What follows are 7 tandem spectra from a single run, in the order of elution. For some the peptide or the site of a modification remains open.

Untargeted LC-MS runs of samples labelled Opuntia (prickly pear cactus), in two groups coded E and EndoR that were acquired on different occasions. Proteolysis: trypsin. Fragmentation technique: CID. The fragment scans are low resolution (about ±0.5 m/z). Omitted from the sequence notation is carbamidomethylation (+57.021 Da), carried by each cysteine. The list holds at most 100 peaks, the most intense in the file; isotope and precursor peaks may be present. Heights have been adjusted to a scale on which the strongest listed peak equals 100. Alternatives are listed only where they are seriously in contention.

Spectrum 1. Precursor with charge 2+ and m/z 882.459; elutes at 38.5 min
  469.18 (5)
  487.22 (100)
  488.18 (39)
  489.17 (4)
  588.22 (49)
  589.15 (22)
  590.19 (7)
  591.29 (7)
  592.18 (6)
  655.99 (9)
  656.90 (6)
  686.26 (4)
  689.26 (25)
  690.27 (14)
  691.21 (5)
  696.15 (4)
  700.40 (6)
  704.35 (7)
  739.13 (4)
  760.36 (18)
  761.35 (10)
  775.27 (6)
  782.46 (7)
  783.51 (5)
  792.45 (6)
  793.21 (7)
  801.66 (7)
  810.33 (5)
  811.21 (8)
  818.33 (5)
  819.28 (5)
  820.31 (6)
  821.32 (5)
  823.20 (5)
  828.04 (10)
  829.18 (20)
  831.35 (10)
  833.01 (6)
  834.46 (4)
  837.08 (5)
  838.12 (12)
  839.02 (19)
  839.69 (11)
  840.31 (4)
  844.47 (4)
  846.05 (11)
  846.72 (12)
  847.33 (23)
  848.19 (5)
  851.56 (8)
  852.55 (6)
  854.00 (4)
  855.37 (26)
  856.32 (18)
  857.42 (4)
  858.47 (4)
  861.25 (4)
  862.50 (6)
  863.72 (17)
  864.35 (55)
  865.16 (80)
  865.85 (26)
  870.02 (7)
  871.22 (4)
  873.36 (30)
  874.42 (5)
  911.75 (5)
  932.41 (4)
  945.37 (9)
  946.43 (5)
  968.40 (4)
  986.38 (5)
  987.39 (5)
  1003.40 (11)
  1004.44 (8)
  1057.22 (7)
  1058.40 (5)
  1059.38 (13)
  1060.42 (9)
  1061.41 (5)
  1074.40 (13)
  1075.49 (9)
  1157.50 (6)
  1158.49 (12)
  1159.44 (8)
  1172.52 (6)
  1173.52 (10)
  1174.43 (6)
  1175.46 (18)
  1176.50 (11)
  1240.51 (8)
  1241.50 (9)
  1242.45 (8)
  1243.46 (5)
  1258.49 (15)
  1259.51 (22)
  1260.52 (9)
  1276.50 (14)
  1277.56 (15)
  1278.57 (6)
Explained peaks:
m/z 588.22: y6
m/z 689.26: y7 +T
m/z 760.36: y8 +A
m/z 1003.40: b10
m/z 1074.40: b11 +A
m/z 1175.46: b12 +T
m/z 986.38: b10-NH3
m/z 1157.50: b12-H2O
m/z 1158.49: b12-NH3
m/z 487.22: y5 or b5
m/z 1258.49: b13-H2O or y13-H2O
m/z 1259.51: b13-NH3 or y13-NH3
m/z 1276.50: y13 or b13
m/z 589.15: y6+i
m/z 690.27: y7+i
m/z 761.35: y8+i
m/z 1004.44: b10+i
m/z 1075.49: b11+i
m/z 1159.44: b12-NH3+i
m/z 1176.50: b12+i
Interpretation: GKGIMETSAKATTAGPSR isolated at M+1, 0.30; else AATTAATTAATATAPDTKK isolated at M+1, 0.30; else SSVNTTNSGKVTTPSKR, 0.05

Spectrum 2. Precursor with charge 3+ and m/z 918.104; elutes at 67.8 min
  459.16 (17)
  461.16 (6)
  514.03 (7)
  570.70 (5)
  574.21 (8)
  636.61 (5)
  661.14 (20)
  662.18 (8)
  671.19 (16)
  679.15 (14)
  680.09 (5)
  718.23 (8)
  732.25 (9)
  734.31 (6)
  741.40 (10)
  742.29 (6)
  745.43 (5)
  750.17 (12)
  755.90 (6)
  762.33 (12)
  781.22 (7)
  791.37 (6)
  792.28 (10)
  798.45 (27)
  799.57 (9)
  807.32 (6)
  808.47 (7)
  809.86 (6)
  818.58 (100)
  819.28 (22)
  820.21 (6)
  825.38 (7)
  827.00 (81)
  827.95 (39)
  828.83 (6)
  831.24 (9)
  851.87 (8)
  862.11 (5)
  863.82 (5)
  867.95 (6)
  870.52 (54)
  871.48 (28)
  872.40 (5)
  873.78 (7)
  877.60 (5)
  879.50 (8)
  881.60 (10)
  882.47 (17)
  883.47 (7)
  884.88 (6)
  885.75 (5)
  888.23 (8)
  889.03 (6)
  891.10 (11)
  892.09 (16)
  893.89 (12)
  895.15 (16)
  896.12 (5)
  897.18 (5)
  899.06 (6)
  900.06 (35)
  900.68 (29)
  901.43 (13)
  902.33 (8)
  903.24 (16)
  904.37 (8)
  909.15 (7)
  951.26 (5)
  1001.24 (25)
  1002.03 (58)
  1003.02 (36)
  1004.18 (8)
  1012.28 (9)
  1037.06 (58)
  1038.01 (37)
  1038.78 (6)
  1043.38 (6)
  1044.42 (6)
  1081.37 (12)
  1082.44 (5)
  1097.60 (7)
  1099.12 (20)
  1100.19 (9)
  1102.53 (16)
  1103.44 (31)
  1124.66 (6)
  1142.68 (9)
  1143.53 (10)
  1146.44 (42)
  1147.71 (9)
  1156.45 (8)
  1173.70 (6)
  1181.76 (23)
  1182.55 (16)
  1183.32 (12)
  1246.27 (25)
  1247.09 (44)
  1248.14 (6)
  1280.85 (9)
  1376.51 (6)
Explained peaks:
m/z 798.45: y13²⁺
m/z 827.00: y14²⁺ +G
m/z 870.52: y15²⁺ +S
m/z 1037.06: y18²⁺ +AYV
m/z 1102.53: y19²⁺ +M
m/z 1146.44: y20²⁺ +S
m/z 1181.76: y21²⁺ +A
m/z 1246.27: y22²⁺ +E
m/z 831.24: y22³⁺
m/z 461.16: b4
m/z 679.15: b6 +SM
m/z 750.17: b7 +A
m/z 1156.45: b11
m/z 1124.66: b20²⁺
m/z 680.09: b6+i
Interpretation: FLEASMAYVSGNPIMTDKEYDELK isolated at M+1, 0.99
Molecular formula: C122H187N27O41S2; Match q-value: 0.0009

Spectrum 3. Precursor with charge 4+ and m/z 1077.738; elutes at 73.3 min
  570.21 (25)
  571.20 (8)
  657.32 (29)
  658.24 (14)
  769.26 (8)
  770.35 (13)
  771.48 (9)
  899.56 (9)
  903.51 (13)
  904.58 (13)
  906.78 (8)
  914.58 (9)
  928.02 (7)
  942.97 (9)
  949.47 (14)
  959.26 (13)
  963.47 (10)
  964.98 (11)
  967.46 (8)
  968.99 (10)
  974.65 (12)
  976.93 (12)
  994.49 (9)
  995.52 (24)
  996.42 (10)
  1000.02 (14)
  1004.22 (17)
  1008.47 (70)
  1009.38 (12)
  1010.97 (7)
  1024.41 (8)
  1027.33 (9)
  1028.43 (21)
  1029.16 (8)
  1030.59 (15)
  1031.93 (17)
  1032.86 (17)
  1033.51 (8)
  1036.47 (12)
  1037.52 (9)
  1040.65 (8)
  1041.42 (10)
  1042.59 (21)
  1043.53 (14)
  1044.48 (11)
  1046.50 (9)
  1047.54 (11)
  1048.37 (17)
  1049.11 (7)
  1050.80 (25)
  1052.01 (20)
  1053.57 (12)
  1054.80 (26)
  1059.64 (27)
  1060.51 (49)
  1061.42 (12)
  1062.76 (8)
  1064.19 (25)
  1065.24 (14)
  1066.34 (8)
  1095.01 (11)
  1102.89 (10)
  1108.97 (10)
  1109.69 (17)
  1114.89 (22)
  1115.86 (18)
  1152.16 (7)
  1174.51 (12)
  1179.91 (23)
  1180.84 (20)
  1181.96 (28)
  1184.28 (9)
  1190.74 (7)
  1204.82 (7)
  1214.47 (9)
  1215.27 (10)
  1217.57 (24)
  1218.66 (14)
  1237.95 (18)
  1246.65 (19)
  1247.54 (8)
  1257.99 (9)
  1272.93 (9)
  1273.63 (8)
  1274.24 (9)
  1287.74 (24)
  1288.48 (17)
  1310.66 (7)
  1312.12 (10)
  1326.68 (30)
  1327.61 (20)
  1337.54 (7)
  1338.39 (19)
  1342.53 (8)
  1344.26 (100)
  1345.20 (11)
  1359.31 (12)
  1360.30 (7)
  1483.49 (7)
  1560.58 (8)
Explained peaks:
m/z 570.21: y5
m/z 657.32: y6 +S
m/z 770.35: y7 +L
m/z 899.56: y8 +E
m/z 1027.33: y9 +Q
m/z 1190.74: y10 +Y
m/z 1337.54: y23²⁺
m/z 1310.66: y35³⁺
m/z 1064.19: b9
m/z 1059.64: b20²⁺
m/z 1273.63: b23²⁺ +KNW
m/z 974.65: y25³⁺ or y16²⁺
m/z 571.20: y5+i
m/z 658.24: y6+i
m/z 1065.24: b9+i
Interpretation: DFDIEGCQVPGPASCNSEPGKNWWEGAQYQELSPVQAR isolated at M+1, 0.85
Molecular formula: C186H272N52O63S2

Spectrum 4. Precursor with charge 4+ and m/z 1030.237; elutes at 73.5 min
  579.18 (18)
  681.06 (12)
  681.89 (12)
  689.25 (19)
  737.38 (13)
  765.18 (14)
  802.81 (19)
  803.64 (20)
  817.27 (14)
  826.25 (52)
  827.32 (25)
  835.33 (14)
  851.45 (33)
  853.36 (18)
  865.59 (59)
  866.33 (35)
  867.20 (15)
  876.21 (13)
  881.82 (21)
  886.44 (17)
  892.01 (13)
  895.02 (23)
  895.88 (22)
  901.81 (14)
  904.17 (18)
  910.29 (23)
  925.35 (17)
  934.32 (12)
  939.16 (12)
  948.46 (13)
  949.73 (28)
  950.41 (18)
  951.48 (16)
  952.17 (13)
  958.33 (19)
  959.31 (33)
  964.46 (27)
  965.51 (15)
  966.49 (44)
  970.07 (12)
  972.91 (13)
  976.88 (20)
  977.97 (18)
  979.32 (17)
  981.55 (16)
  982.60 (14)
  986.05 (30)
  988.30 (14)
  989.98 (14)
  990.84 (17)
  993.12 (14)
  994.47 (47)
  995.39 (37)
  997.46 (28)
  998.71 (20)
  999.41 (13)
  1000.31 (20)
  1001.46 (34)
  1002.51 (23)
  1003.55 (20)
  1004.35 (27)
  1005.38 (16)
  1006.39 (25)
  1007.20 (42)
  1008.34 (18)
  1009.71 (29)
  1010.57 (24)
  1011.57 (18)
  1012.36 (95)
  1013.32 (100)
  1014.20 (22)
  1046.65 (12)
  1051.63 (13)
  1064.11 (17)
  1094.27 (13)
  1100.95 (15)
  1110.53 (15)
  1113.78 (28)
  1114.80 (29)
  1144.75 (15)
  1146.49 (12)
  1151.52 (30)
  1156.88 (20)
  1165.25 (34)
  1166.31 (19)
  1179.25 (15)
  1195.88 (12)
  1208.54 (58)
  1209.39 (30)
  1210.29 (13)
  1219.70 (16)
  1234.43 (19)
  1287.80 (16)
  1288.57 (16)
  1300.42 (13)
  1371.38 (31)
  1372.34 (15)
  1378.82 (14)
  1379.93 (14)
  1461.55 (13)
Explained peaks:
m/z 689.25: y7
m/z 817.27: y8 +Q
m/z 964.46: y9 +F
m/z 851.45: y15²⁺
m/z 1094.27: y20²⁺
m/z 1001.46: b19²⁺
m/z 1165.25: b22²⁺ +AQQ
m/z 1208.54: b23²⁺ +S
m/z 1378.82: b26²⁺ or y25-H2O²⁺
m/z 965.51: y9+i
Interpretation: AYASNMGGYKNEGFVEVLAAQQSPENPNWFQGTADAVR isolated at M+1, 0.65

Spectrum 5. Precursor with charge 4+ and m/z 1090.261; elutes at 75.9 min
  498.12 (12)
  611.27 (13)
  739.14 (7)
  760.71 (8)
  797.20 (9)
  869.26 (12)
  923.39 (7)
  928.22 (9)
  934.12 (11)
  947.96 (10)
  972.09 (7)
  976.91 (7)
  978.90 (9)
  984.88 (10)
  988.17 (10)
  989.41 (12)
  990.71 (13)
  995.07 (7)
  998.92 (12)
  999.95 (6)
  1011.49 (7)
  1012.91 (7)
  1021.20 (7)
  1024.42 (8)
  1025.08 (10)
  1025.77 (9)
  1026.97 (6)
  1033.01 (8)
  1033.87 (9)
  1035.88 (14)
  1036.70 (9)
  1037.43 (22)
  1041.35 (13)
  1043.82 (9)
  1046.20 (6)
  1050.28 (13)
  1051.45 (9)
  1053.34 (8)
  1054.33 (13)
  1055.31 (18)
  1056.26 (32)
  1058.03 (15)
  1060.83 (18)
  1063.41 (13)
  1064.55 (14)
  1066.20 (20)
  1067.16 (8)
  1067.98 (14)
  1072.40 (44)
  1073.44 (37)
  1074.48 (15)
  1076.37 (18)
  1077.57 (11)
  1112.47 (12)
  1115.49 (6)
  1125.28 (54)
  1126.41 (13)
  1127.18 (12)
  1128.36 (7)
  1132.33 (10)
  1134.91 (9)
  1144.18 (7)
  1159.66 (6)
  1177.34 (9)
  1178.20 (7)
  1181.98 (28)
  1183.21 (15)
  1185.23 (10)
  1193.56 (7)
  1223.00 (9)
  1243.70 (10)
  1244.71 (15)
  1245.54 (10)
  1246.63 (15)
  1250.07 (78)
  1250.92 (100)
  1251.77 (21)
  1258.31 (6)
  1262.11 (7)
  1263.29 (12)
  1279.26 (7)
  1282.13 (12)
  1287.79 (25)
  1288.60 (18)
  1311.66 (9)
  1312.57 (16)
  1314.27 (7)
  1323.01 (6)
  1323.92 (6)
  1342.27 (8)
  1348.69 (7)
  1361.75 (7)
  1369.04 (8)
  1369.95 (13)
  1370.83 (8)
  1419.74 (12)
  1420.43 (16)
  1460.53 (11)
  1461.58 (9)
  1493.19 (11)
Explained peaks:
m/z 1125.28: y18²⁺
m/z 1181.98: y19²⁺ +L
m/z 1311.66: y21²⁺ +ME
m/z 1369.04: y22²⁺ +D
m/z 1419.74: y23²⁺ +T
m/z 1250.07: y31³⁺
m/z 1287.79: y32³⁺ +L
m/z 498.12: b5
m/z 611.27: b6 +L
m/z 998.92: b18²⁺
Interpretation: ALEAILPQKPSMQLTDMELDECEETTLHDVNIEEEMR, 0.98
Molecular formula: C182H297N47O68S4; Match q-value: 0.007

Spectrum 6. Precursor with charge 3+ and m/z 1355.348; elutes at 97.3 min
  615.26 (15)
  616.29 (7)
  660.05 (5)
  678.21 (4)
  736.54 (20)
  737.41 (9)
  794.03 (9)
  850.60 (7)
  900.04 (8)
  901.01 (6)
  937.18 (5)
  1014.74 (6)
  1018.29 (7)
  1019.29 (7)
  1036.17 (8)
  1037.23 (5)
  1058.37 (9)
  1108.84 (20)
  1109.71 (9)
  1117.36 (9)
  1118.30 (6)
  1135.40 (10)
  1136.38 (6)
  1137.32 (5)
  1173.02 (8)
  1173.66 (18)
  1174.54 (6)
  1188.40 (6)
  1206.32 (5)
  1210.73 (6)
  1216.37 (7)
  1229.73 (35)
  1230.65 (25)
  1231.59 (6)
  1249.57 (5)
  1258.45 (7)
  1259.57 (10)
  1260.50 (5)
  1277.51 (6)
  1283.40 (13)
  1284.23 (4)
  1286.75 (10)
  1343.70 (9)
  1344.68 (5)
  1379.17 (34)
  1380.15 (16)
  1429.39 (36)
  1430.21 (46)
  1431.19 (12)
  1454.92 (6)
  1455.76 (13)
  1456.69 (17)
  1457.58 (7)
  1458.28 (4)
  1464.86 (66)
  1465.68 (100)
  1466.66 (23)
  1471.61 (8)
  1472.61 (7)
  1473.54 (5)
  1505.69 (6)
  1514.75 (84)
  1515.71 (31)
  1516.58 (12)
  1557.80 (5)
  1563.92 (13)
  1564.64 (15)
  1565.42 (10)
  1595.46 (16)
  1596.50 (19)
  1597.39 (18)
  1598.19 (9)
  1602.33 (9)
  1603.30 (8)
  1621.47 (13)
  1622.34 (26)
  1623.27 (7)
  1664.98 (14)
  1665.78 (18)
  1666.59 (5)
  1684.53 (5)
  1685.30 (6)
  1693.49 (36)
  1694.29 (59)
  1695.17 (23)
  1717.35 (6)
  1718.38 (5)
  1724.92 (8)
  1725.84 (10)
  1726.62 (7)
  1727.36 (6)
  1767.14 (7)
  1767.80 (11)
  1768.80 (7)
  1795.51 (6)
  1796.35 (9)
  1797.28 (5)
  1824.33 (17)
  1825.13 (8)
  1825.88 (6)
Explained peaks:
m/z 1471.61: y12
m/z 736.54: y12²⁺
m/z 794.03: y13²⁺ +D
m/z 850.60: y14²⁺ +I
m/z 900.04: y15²⁺ +V
m/z 1014.74: y17²⁺ +TQ
m/z 1058.37: y18²⁺ +S
m/z 1108.84: y19²⁺ +T
m/z 1229.73: y21²⁺ +LE
m/z 1343.70: y23²⁺ +NI
m/z 1379.17: y24²⁺ +A
m/z 1429.39: y25²⁺ +T
m/z 1464.86: y26²⁺ +A
m/z 1514.75: y27²⁺ +V
m/z 1563.92: y28²⁺ +V
m/z 1621.47: y29²⁺ +D
m/z 1664.98: y30²⁺ +S
m/z 1693.49: y31²⁺ +G
m/z 1767.14: y32²⁺ +F
m/z 1795.51: y33²⁺ +G
m/z 1824.33: y34²⁺ +G
m/z 1259.57: y35³⁺ +E
m/z 678.21: b7
m/z 1135.40: b12
m/z 1117.36: b12-H2O
m/z 1118.30: b12-H2O+i
m/z 1136.38: b12+i
m/z 1472.61: y12+i
Interpretation: TDAEGGFGSDVVATANILETSTQVIDGRPYYFVTVLTR isolated at M+1, 0.85
Molecular formula: C180H280N46O61

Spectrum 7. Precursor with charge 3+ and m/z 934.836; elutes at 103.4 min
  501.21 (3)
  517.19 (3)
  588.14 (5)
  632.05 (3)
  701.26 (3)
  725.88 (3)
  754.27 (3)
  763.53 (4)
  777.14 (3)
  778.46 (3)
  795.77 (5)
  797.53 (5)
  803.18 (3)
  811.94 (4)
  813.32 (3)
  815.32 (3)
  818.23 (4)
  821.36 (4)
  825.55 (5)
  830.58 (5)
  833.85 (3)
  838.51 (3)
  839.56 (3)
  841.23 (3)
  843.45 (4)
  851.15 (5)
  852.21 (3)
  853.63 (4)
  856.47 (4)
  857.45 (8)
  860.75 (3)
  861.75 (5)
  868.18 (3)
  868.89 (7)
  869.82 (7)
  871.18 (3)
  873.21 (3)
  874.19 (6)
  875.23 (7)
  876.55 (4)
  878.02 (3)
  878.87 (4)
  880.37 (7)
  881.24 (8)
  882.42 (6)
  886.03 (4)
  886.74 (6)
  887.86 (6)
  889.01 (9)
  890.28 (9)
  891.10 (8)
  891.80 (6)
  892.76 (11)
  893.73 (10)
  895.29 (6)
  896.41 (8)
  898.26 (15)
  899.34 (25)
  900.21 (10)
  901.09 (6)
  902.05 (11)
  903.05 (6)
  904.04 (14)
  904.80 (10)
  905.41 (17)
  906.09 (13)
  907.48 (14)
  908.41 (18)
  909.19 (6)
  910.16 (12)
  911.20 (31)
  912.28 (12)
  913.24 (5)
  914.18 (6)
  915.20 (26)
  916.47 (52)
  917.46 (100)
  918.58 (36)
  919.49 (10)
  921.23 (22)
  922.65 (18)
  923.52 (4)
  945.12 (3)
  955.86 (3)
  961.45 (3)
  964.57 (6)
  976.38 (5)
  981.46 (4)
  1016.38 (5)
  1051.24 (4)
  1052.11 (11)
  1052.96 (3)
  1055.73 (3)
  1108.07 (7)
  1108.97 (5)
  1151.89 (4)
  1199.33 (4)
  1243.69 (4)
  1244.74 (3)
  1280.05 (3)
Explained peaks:
m/z 843.45: y9
m/z 857.45: b9-NH3
Interpretation: YGIAVGN(deam)TPGVLTETTAELAAALSLAAAR, 0.45